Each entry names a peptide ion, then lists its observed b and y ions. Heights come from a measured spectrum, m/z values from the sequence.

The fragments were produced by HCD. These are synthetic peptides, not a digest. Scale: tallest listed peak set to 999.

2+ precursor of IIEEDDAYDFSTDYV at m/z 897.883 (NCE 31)
118.086 185 y1
227.175 796 b2
281.150 999 y2
356.218 166 b3
396.177 125 y3
485.261 269 b4
497.224 119 y4
584.256 172 y5
600.288 214 b5
715.314 121 b6
731.325 30 y6
786.352 343 b7
846.352 61 y7
949.415 221 b8
1064.442 489 b9
1514.617 38 b13

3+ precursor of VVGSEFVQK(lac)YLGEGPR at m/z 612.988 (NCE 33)
175.119 104 y1
199.144 168 b2
256.166 30 b3
272.172 49 y2
314.674 12 y6++
329.193 323 y3
343.198 21 b4
458.236 97 y4
472.240 45 b5
515.257 999 y5
523.779 35 b9++
560.293 13 y9++
619.309 174 b6
628.341 676 y6
718.377 83 b7
791.399 817 y13++
791.405 817 y7
846.436 95 b8
991.521 349 y8
1046.552 57 b9
1119.579 255 y9
1209.615 27 b10
1218.648 95 y10
1365.716 26 y11

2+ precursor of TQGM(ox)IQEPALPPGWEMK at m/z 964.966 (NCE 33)
147.113 112 y1
230.114 63 b2
278.153 34 y2
287.135 90 b3
407.196 25 y3
434.170 103 b4
547.254 35 b5
650.297 45 y5
747.349 147 y6
804.356 37 b7
844.402 999 y7
957.486 55 y8
1085.530 37 b10
1125.576 272 y10
1254.619 39 y11
1382.677 34 y12
1495.761 24 y13

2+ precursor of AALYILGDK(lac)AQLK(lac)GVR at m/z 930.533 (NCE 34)
143.081 65 b2
175.119 253 y1
256.166 560 b3
274.187 35 y2
331.209 154 y3
419.229 378 b4
531.325 115 y4
532.313 142 b5
644.409 109 y5
772.468 153 y6
817.445 29 b8
843.505 241 y7
1043.621 311 y8
1158.648 214 y9
1215.669 999 y10
1216.657 648 b11
1328.753 696 y11
1329.741 541 b12
1441.837 225 y12
1604.901 63 y13

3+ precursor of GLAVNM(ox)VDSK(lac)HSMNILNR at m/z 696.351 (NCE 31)
171.113 919 b2
175.119 436 y1
242.150 999 b3
289.162 163 y2
341.218 63 b4
402.246 221 y3
455.261 41 b5
492.756 86 y8++
515.330 29 y4
592.814 21 y9++
629.373 70 y5
636.330 146 y10++
664.319 52 b12++
693.843 202 y11++
701.365 13 b7
743.378 355 y12++
760.413 95 y6
816.392 22 b8
816.895 163 y13++
843.403 50 b15++
847.445 375 y7
873.917 510 y14++
923.451 87 y15++
958.969 147 y16++
984.504 276 y8
1015.512 5 y17++
1184.620 24 y9
1271.652 55 y10
1386.679 107 y11
1458.672 12 b13
1485.748 45 y12
1572.714 11 b14